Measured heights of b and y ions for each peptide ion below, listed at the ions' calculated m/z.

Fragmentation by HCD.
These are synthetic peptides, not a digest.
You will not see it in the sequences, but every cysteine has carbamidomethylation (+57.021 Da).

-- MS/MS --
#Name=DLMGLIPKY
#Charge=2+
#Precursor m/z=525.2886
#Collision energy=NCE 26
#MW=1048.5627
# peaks
m/z: 182.081 intensity: 6 annotation: y1
m/z: 229.118 intensity: 64 annotation: b2
m/z: 310.176 intensity: 7 annotation: y2
m/z: 317.202 intensity: 1 annotation: y5 2+
m/z: 360.159 intensity: 10 annotation: b3
m/z: 407.229 intensity: 100 annotation: y3
m/z: 411.233 intensity: 30 annotation: y7 2+
m/z: 417.180 intensity: 15 annotation: b4
m/z: 434.752 intensity: 1 annotation: b8 2+
m/z: 467.775 intensity: 1 annotation: y8 2+
m/z: 520.313 intensity: 26 annotation: y4
m/z: 530.264 intensity: 25 annotation: b5
m/z: 633.397 intensity: 8 annotation: y5
m/z: 643.348 intensity: 9 annotation: b6
m/z: 690.419 intensity: 67 annotation: y6
m/z: 740.401 intensity: 1 annotation: b7
m/z: 821.459 intensity: 58 annotation: y7

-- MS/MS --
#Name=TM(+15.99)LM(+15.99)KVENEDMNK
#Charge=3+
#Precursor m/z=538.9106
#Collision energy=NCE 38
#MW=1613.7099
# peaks
m/z: 147.113 intensity: 57 annotation: y1
m/z: 249.090 intensity: 29 annotation: b2
m/z: 261.156 intensity: 100 annotation: y2
m/z: 362.174 intensity: 9 annotation: b3
m/z: 392.196 intensity: 22 annotation: y3
m/z: 507.223 intensity: 18 annotation: y4
m/z: 509.210 intensity: 3 annotation: b4
m/z: 553.761 intensity: 9 annotation: y9 2+
m/z: 627.279 intensity: 9 annotation: y10 2+
m/z: 636.266 intensity: 13 annotation: y5
m/z: 637.305 intensity: 4 annotation: b5
m/z: 683.821 intensity: 7 annotation: y11 2+
m/z: 750.309 intensity: 18 annotation: y6
m/z: 879.351 intensity: 23 annotation: y7
m/z: 978.420 intensity: 23 annotation: y8
m/z: 1106.515 intensity: 11 annotation: y9

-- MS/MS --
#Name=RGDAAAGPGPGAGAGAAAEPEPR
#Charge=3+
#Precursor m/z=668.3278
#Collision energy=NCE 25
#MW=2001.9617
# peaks
m/z: 175.119 intensity: 1 annotation: y1
m/z: 249.637 intensity: 5 annotation: y4 2+
m/z: 271.638 intensity: 1 annotation: b6 2+
m/z: 272.172 intensity: 26 annotation: y2
m/z: 314.158 intensity: 1 annotation: y5 2+
m/z: 329.157 intensity: 2 annotation: b3
m/z: 348.675 intensity: 4 annotation: b8 2+
m/z: 349.677 intensity: 2 annotation: y6 2+
m/z: 377.186 intensity: 15 annotation: b9 2+
m/z: 385.196 intensity: 3 annotation: y7 2+
m/z: 400.194 intensity: 6 annotation: b4
m/z: 401.214 intensity: 2 annotation: y3
m/z: 420.714 intensity: 3 annotation: y8 2+
m/z: 425.712 intensity: 14 annotation: b10 2+
m/z: 449.225 intensity: 3 annotation: y9 2+
m/z: 454.223 intensity: 63 annotation: b11 2+
m/z: 471.231 intensity: 12 annotation: b5
m/z: 484.743 intensity: 4 annotation: y10 2+
m/z: 489.741 intensity: 65 annotation: b12 2+
m/z: 498.267 intensity: 96 annotation: y4
m/z: 513.254 intensity: 6 annotation: y11 2+
m/z: 518.252 intensity: 100 annotation: b13 2+
m/z: 542.268 intensity: 32 annotation: b6
m/z: 548.773 intensity: 4 annotation: y12 2+
m/z: 553.771 intensity: 51 annotation: b14 2+
m/z: 582.281 intensity: 90 annotation: b15 2+
m/z: 599.290 intensity: 40 annotation: b7
m/z: 617.800 intensity: 74 annotation: b16 2+
m/z: 625.810 intensity: 32 annotation: y14 2+
m/z: 627.310 intensity: 48 annotation: y5
m/z: 653.318 intensity: 53 annotation: b17 2+
m/z: 654.321 intensity: 12 annotation: y15 2+
m/z: 688.837 intensity: 21 annotation: b18 2+
m/z: 696.342 intensity: 2 annotation: b8
m/z: 698.347 intensity: 74 annotation: y6
m/z: 702.847 intensity: 14 annotation: y16 2+
m/z: 731.358 intensity: 8 annotation: y17 2+
m/z: 753.358 intensity: 57 annotation: b19 2+
m/z: 753.364 intensity: 57 annotation: b9
m/z: 766.876 intensity: 2 annotation: y18 2+
m/z: 769.384 intensity: 62 annotation: y7
m/z: 840.421 intensity: 20 annotation: y8
m/z: 866.406 intensity: 1 annotation: b21 2+
m/z: 897.442 intensity: 60 annotation: y9
m/z: 907.438 intensity: 11 annotation: b11
m/z: 968.480 intensity: 11 annotation: y10
m/z: 978.475 intensity: 13 annotation: b12
m/z: 1025.501 intensity: 28 annotation: y11
m/z: 1035.497 intensity: 8 annotation: b13
m/z: 1096.538 intensity: 3 annotation: y12
m/z: 1106.534 intensity: 7 annotation: b14
m/z: 1153.560 intensity: 3 annotation: y13
m/z: 1163.555 intensity: 4 annotation: b15
m/z: 1234.592 intensity: 3 annotation: b16
m/z: 1250.612 intensity: 2 annotation: y14
m/z: 1305.629 intensity: 1 annotation: b17
m/z: 1307.634 intensity: 1 annotation: y15
m/z: 1376.667 intensity: 1 annotation: b18
m/z: 1505.709 intensity: 1 annotation: b19

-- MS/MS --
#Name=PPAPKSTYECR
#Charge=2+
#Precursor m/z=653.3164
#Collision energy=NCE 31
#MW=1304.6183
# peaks
m/z: 175.119 intensity: 8 annotation: y1
m/z: 195.113 intensity: 20 annotation: b2
m/z: 266.150 intensity: 38 annotation: b3
m/z: 335.150 intensity: 34 annotation: y2
m/z: 472.219 intensity: 7 annotation: y7 2+
m/z: 491.298 intensity: 2 annotation: b5
m/z: 520.745 intensity: 90 annotation: y8 2+
m/z: 556.264 intensity: 25 annotation: y9 2+
m/z: 604.790 intensity: 100 annotation: y10 2+
m/z: 627.255 intensity: 6 annotation: y4
m/z: 728.303 intensity: 9 annotation: y5
m/z: 815.335 intensity: 33 annotation: y6
m/z: 943.430 intensity: 12 annotation: y7
m/z: 971.483 intensity: 21 annotation: b9
m/z: 1040.483 intensity: 85 annotation: y8
m/z: 1111.520 intensity: 38 annotation: y9
m/z: 1131.514 intensity: 2 annotation: b10
m/z: 1208.573 intensity: 34 annotation: y10

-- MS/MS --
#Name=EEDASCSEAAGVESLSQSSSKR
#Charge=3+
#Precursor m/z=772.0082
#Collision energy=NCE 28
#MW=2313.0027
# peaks
m/z: 175.119 intensity: 4 annotation: y1
m/z: 259.092 intensity: 12 annotation: b2
m/z: 303.214 intensity: 1 annotation: y2
m/z: 374.119 intensity: 9 annotation: b3
m/z: 390.204 intensity: 3 annotation: y7 2+
m/z: 390.246 intensity: 1 annotation: y3
m/z: 445.157 intensity: 4 annotation: b4
m/z: 446.746 intensity: 1 annotation: y8 2+
m/z: 477.278 intensity: 3 annotation: y4
m/z: 490.262 intensity: 3 annotation: y9 2+
m/z: 532.189 intensity: 2 annotation: b5
m/z: 554.783 intensity: 6 annotation: y10 2+
m/z: 564.310 intensity: 7 annotation: y5
m/z: 604.318 intensity: 1 annotation: y11 2+
m/z: 632.828 intensity: 23 annotation: y12 2+
m/z: 668.347 intensity: 21 annotation: y13 2+
m/z: 692.219 intensity: 1 annotation: b6
m/z: 692.369 intensity: 7 annotation: y6
m/z: 703.865 intensity: 35 annotation: y14 2+
m/z: 768.387 intensity: 25 annotation: y15 2+
m/z: 779.251 intensity: 1 annotation: b7
m/z: 779.401 intensity: 19 annotation: y7
m/z: 811.903 intensity: 85 annotation: y16 2+
m/z: 891.918 intensity: 78 annotation: y17 2+
m/z: 935.434 intensity: 100 annotation: y18 2+
m/z: 970.953 intensity: 20 annotation: y19 2+
m/z: 979.517 intensity: 17 annotation: y9
m/z: 1028.466 intensity: 42 annotation: y20 2+
m/z: 1092.987 intensity: 2 annotation: y21 2+
m/z: 1107.390 intensity: 2 annotation: b11
m/z: 1108.559 intensity: 22 annotation: y10
m/z: 1207.628 intensity: 4 annotation: y11
m/z: 1264.649 intensity: 15 annotation: y12
m/z: 1335.686 intensity: 9 annotation: y13
m/z: 1406.723 intensity: 5 annotation: y14
m/z: 1535.766 intensity: 1 annotation: y15
m/z: 1622.798 intensity: 1 annotation: y16

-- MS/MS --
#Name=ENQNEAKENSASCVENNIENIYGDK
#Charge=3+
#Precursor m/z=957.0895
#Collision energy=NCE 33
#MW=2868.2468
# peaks
m/z: 147.113 intensity: 16 annotation: y1
m/z: 244.093 intensity: 32 annotation: b2
m/z: 262.140 intensity: 19 annotation: y2
m/z: 319.161 intensity: 59 annotation: y3
m/z: 372.151 intensity: 9 annotation: b3
m/z: 482.225 intensity: 100 annotation: y4
m/z: 595.309 intensity: 30 annotation: y5
m/z: 615.237 intensity: 16 annotation: b5
m/z: 686.274 intensity: 12 annotation: b6
m/z: 709.352 intensity: 37 annotation: y6
m/z: 838.394 intensity: 63 annotation: y7
m/z: 951.478 intensity: 21 annotation: y8
m/z: 1065.521 intensity: 15 annotation: y9
m/z: 1179.564 intensity: 28 annotation: y10
m/z: 1308.607 intensity: 31 annotation: y11

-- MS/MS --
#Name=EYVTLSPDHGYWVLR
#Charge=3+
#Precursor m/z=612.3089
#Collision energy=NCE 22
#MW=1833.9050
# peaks
m/z: 293.113 intensity: 12 annotation: b2
m/z: 392.182 intensity: 3 annotation: b3
m/z: 465.751 intensity: 3 annotation: y7 2+
m/z: 493.229 intensity: 1 annotation: b4
m/z: 523.264 intensity: 1 annotation: y8 2+
m/z: 571.791 intensity: 24 annotation: y9 2+
m/z: 606.313 intensity: 6 annotation: b5
m/z: 615.307 intensity: 88 annotation: y10 2+
m/z: 671.849 intensity: 42 annotation: y11 2+
m/z: 722.373 intensity: 100 annotation: y12 2+
m/z: 771.907 intensity: 50 annotation: y13 2+
m/z: 793.436 intensity: 1 annotation: y6
m/z: 853.438 intensity: 1 annotation: y14 2+
m/z: 1142.574 intensity: 1 annotation: y9

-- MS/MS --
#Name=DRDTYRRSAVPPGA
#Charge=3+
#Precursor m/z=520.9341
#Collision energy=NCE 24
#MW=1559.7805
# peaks
m/z: 147.076 intensity: 13 annotation: y2
m/z: 244.129 intensity: 15 annotation: y3
m/z: 341.182 intensity: 59 annotation: y4
m/z: 387.162 intensity: 51 annotation: b3
m/z: 587.820 intensity: 100 annotation: y11 2+
m/z: 610.810 intensity: 48 annotation: b10 2+
m/z: 645.333 intensity: 13 annotation: y12 2+
m/z: 736.374 intensity: 13 annotation: b13 2+

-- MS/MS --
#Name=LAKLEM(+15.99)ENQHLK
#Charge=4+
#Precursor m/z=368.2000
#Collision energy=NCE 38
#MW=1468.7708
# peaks
m/z: 147.113 intensity: 100 annotation: y1
m/z: 185.128 intensity: 25 annotation: b2
m/z: 199.132 intensity: 3 annotation: y3 2+
m/z: 260.197 intensity: 75 annotation: y2
m/z: 263.161 intensity: 6 annotation: y4 2+
m/z: 313.223 intensity: 23 annotation: b3
m/z: 397.256 intensity: 69 annotation: y3
m/z: 525.314 intensity: 49 annotation: y4
m/z: 639.357 intensity: 34 annotation: y5
m/z: 768.400 intensity: 30 annotation: y6
m/z: 915.435 intensity: 12 annotation: y7